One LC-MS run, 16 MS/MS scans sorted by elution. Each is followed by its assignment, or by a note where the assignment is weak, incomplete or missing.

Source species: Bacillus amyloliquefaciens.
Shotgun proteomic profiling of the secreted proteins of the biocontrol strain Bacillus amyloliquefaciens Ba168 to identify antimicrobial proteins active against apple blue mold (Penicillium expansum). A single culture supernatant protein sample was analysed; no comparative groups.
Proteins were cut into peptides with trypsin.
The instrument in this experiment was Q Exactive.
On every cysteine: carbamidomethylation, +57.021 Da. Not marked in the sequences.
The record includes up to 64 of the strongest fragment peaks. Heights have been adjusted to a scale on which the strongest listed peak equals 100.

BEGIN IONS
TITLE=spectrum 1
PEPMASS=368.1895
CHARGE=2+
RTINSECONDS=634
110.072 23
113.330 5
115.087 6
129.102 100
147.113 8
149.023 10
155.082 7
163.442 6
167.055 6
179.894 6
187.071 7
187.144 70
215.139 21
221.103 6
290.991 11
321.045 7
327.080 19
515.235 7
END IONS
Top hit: unassigned

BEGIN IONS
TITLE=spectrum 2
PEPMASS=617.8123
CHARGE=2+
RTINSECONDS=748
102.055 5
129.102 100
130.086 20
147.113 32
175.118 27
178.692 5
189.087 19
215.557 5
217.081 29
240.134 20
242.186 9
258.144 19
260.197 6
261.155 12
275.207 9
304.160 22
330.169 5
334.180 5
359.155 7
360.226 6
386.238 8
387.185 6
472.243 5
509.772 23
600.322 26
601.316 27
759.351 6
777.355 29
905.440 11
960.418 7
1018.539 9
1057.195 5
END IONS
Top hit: SELKEEDEKK
Chance of being right: 90%
Assigned peaks: 102.055 -> imm. E; 129.102 -> y1-H2O; 130.086 -> y1-NH3; 147.113 -> y1; 189.087 -> a2; 217.081 -> b2; 275.207 -> y2; 330.169 -> b3; 386.238 -> y3-H2O; 387.185 -> int(KEE); 509.772 -> y8++; 759.351 -> y6-H2O; 777.355 -> y6; 905.440 -> y7; 960.418 -> b8; 1018.539 -> y8

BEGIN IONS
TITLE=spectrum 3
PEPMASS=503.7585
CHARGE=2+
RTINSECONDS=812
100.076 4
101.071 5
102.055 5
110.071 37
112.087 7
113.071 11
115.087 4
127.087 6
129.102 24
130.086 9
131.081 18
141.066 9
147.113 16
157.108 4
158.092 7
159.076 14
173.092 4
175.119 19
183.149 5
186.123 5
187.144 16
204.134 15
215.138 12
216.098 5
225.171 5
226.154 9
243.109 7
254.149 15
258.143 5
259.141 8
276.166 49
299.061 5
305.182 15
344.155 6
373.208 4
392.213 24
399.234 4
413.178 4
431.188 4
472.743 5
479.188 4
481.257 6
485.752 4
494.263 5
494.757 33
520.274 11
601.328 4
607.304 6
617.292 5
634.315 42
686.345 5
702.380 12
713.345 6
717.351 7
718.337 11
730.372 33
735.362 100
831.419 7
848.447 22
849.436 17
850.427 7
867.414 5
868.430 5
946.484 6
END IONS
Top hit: unknown

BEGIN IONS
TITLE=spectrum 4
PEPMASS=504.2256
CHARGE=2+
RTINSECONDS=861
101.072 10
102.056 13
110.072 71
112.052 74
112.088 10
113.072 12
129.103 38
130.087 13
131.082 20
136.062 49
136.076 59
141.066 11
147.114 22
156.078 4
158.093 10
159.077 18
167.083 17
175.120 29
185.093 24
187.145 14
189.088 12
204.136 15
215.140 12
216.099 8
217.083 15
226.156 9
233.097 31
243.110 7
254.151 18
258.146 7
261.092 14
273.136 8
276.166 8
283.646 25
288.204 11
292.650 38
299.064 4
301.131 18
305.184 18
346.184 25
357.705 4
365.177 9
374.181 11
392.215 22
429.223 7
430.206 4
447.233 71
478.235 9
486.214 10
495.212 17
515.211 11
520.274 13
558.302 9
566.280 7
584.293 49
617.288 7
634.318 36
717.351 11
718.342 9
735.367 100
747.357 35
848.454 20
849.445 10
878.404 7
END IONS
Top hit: EMYHTGNR
Chance of being right: 85%
Assigned peaks: 102.056 -> a1; 110.072 -> imm. H; 112.088 -> imm. R-NH3; 131.082 -> int(TG-CO); 136.076 -> imm. Y; 141.066 -> int(TG-H2O); 158.093 -> y1-NH3; 159.077 -> int(TG); 175.120 -> y1; 233.097 -> a2; 261.092 -> b2; 273.136 -> int(YH-CO); 283.646 -> y5-H2O++; 292.650 -> y5++; 301.131 -> int(YH); 346.184 -> y3; 365.177 -> y6-H2O++; 374.181 -> y6++; 429.223 -> y4-H2O; 430.206 -> y4-NH3; 447.233 -> y4; 566.280 -> y5-H2O; 584.293 -> y5; 747.357 -> y6; 878.404 -> y7

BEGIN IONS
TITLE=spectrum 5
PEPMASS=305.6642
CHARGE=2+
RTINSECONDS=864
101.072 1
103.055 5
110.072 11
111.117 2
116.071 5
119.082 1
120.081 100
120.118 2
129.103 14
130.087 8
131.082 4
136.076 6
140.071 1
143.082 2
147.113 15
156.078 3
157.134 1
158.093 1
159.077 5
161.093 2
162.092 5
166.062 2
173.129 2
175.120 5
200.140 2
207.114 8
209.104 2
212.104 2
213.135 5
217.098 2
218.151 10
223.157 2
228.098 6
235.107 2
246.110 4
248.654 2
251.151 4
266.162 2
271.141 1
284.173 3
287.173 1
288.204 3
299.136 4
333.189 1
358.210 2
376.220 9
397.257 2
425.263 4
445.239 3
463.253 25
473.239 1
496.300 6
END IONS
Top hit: unknown

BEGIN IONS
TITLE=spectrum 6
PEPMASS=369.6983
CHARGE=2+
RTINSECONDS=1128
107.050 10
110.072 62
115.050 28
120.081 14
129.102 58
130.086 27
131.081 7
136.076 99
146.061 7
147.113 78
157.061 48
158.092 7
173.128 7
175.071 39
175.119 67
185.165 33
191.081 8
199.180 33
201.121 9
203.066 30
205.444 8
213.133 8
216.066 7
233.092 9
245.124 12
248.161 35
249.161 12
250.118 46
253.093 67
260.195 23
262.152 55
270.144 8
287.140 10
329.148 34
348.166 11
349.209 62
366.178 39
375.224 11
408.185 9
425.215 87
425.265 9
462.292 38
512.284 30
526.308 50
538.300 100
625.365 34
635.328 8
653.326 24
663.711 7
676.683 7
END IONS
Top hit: unassigned

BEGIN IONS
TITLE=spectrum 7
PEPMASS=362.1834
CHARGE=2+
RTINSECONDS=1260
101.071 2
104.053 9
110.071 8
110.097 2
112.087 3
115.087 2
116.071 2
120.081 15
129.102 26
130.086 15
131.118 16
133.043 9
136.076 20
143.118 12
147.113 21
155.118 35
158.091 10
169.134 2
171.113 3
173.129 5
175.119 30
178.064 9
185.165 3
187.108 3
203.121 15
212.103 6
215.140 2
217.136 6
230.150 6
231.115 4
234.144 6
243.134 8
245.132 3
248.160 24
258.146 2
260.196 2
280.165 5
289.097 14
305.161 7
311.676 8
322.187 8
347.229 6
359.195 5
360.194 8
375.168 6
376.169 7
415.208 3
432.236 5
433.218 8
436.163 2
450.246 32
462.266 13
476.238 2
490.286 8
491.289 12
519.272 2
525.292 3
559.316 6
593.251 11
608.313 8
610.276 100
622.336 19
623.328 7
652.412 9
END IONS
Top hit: unassigned

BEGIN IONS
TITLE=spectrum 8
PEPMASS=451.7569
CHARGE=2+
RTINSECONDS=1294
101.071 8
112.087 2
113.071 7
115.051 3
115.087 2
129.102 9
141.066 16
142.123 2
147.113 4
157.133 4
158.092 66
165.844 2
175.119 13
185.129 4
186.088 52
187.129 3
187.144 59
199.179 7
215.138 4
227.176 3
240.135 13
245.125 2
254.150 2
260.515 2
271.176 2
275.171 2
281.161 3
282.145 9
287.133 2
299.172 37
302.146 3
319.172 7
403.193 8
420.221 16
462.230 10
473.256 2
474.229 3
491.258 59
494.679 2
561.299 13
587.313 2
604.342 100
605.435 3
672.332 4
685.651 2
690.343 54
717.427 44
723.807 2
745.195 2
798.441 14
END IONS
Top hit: NAIIATGSR
Chance of being right: 90%
Assigned peaks: 112.087 -> imm. R-NH3; 157.133 -> int(AI-CO); 158.092 -> a2; 175.119 -> y1; 185.129 -> int(AI); 186.088 -> b2; 199.179 -> int(II-CO); 227.176 -> int(II); 245.125 -> y2-NH3; 271.176 -> a3; 281.161 -> b3-H2O; 282.145 -> b3-NH3; 299.172 -> b3; 302.146 -> y3-NH3; 319.172 -> y3; 403.193 -> y4-NH3; 420.221 -> y4; 474.229 -> y5-NH3; 491.258 -> y5; 587.313 -> y6-NH3; 604.342 -> y6; 717.427 -> y7

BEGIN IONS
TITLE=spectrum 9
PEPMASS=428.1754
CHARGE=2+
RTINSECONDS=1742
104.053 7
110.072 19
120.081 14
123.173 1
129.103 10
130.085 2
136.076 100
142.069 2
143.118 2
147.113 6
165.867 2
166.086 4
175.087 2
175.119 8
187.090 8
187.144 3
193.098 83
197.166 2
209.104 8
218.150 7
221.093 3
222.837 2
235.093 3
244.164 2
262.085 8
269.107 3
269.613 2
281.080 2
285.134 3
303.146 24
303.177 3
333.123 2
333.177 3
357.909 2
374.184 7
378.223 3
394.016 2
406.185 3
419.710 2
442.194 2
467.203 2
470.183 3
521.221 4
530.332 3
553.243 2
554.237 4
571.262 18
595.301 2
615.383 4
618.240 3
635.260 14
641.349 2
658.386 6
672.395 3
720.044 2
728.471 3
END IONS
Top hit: no reliable match

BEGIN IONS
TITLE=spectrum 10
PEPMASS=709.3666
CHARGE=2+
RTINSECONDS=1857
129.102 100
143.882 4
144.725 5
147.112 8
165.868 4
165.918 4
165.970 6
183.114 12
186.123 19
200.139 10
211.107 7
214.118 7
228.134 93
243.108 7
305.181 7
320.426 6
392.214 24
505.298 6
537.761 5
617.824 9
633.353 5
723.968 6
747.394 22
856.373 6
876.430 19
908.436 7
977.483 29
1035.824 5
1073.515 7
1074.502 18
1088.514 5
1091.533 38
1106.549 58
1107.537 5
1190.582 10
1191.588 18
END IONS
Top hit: INVNTENQISSAK
Chance of being right: 99%
Assigned peaks: 129.102 -> y1-H2O; 147.112 -> y1; 186.123 -> int(NV-CO); 200.139 -> a2; 211.107 -> b2-NH3; 214.118 -> int(NV); 228.134 -> b2; 243.108 -> int(NQ); 305.181 -> y3; 392.214 -> y4; 505.298 -> y5; 537.761 -> y10-NH3++; 633.353 -> y6; 747.394 -> y7; 876.430 -> y8; 977.483 -> y9; 1073.515 -> y10-H2O; 1074.502 -> y10-NH3; 1091.533 -> y10; 1190.582 -> y11

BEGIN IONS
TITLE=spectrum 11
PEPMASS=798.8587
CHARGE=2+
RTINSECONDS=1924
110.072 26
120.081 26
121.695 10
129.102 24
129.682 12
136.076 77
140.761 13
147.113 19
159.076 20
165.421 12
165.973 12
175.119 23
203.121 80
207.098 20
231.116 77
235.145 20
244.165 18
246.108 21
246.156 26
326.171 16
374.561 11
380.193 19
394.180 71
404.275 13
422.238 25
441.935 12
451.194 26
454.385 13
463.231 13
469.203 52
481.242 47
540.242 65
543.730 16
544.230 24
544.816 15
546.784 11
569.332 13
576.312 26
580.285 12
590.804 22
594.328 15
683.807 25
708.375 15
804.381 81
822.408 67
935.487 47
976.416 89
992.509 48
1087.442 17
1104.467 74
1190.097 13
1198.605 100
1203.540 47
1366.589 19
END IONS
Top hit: unassigned

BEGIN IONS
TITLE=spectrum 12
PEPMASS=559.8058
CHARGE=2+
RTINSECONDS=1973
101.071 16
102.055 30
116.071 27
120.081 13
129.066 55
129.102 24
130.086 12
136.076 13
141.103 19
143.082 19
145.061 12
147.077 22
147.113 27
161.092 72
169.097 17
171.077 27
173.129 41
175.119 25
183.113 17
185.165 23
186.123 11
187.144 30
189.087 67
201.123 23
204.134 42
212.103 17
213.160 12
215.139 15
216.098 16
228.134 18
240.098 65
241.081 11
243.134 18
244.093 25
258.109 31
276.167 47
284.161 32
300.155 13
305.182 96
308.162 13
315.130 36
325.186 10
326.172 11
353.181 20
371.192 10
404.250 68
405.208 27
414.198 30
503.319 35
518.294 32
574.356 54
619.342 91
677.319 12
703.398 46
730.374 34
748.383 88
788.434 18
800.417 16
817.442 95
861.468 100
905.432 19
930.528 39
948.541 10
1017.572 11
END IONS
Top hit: TSLNEAVVTGK
Chance of being right: 99%
Assigned peaks: 102.055 -> imm. E; 129.102 -> y1-H2O; 130.086 -> y1-NH3; 147.113 -> y1; 161.092 -> a2; 171.077 -> b2-H2O; 186.123 -> y2-H2O; 189.087 -> b2; 204.134 -> y2; 284.161 -> b3-H2O; 300.155 -> int(EAV); 305.182 -> y3; 315.130 -> int(NEA); 404.250 -> y4; 414.198 -> int(NEAV); 503.319 -> y5; 574.356 -> y6; 703.398 -> y7; 800.417 -> y8-NH3; 817.442 -> y8; 930.528 -> y9
Further peaks fit a co-eluting peptide: EQLETLETR, charge 2, m/z 559.79; its peaks: 175.119 -> y1; 258.109 -> b2; 276.167 -> y2; 371.192 -> b3; 405.208 -> y3; 518.294 -> y4; 619.342 -> y5; 748.383 -> y6; 861.468 -> y7

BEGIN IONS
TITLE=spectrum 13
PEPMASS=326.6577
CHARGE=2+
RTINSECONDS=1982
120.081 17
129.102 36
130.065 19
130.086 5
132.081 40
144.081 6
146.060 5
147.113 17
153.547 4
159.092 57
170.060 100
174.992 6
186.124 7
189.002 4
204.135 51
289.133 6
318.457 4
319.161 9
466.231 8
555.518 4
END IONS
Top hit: not identified

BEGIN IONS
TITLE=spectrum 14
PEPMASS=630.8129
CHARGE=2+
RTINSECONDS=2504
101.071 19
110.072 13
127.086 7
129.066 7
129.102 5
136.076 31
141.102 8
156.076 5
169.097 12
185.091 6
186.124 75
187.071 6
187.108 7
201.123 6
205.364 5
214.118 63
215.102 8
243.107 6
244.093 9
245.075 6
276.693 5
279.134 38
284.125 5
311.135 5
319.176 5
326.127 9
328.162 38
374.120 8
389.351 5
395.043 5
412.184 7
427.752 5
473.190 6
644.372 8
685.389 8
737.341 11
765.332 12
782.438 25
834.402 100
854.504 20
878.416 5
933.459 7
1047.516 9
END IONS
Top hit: NVNVPGEQEFK
Chance of being right: 90%
Assigned peaks: 101.071 -> imm. Q; 129.102 -> y1-H2O; 186.124 -> a2; 187.071 -> int(GE); 214.118 -> b2; 284.125 -> int(PGE); 311.135 -> b3-NH3; 328.162 -> b3; 412.184 -> int(PGEQ); 737.341 -> y6; 834.402 -> y7; 933.459 -> y8; 1047.516 -> y9

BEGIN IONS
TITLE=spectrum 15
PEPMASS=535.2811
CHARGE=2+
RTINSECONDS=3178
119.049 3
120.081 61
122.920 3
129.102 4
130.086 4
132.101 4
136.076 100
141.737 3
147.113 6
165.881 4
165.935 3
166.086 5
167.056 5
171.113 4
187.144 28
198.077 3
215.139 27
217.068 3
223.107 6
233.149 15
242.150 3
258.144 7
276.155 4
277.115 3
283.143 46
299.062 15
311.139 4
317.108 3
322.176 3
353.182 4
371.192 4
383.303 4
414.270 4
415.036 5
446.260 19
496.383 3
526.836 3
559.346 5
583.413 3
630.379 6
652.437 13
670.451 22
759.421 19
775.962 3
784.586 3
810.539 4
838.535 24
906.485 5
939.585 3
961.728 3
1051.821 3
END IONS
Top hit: no confident match

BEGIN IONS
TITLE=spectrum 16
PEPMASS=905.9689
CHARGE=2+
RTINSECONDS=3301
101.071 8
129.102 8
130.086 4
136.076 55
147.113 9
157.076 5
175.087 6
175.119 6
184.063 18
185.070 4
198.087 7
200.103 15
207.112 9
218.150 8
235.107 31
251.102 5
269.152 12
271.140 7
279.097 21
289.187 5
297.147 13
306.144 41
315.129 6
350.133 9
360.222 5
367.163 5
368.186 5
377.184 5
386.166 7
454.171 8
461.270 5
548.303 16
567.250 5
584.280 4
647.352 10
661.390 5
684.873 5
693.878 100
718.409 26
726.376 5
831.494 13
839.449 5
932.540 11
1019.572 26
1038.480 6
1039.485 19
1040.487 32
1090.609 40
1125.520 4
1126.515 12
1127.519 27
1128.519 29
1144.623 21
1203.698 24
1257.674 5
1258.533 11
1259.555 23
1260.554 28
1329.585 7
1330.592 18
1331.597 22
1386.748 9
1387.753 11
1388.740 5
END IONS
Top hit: unidentified